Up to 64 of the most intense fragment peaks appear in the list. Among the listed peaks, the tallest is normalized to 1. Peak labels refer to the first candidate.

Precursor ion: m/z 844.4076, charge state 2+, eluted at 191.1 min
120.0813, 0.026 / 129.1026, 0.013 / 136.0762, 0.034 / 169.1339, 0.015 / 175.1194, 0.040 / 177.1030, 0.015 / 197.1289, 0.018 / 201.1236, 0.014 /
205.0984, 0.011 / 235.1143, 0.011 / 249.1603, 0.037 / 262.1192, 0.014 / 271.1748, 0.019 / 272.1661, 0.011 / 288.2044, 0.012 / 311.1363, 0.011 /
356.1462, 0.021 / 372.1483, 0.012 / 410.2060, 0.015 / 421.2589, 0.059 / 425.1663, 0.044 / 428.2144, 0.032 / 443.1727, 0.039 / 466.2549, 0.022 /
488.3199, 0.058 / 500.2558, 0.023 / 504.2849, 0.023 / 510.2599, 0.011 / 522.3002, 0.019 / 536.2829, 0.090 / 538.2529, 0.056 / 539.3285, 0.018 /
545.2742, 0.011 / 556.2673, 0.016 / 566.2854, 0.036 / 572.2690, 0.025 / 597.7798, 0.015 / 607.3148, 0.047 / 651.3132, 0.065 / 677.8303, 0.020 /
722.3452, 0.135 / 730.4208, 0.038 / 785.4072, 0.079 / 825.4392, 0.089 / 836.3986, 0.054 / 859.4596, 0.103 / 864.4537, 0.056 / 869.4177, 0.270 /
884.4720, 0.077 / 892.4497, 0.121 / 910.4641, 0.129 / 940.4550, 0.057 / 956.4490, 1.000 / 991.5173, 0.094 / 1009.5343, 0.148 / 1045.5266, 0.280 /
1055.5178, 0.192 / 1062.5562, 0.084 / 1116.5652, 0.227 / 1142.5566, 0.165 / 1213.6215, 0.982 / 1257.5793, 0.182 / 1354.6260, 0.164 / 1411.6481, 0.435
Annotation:
ion	m/z
y1 +R	175.1194
y3 +FV	421.2589
y4 +D	536.2829
y5 +D	651.3132
y6 +A	722.3452
y7 +F	869.4177
y8 +S	956.4490
y9 +V	1055.5178
y10 +S	1142.5566
y11 +S[+27.9949]	1257.5793
y12 +P	1354.6260
y12++	677.8303
y13 +G	1411.6481
a2	249.1603
immonium F	120.0813
immonium Y	136.0762
Peptide call: LYGPS[+27.9949]SVSFADDFVR (85%)
Mods: formylation on S5 | Chemical formula: C77H110N18O25 | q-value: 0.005 | From protein: Serpin H1 (SERPINH1, P50454) | Location: 134-148 | Order taken from the database: L1-Y2, F13-V14

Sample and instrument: Organisms in this study: Homo sapiens and Toxoplasma gondii RH. Sample conditions: strain: RH AP2XII-1 mAID / AP2XI-2 mAID; material: infected human foreskin fibroblast cells; genotype: AP2XII-1 and AP2XI-2 conditional double knockdown (auxin-inducible degron); treatment: indole-3-acetic acid (AP2 depletion); time: 48 h; medium: DMEM with 10% fetal bovine serum. Proteins were cut into peptides with trypsin. Note that the instrument was Q Exactive HF.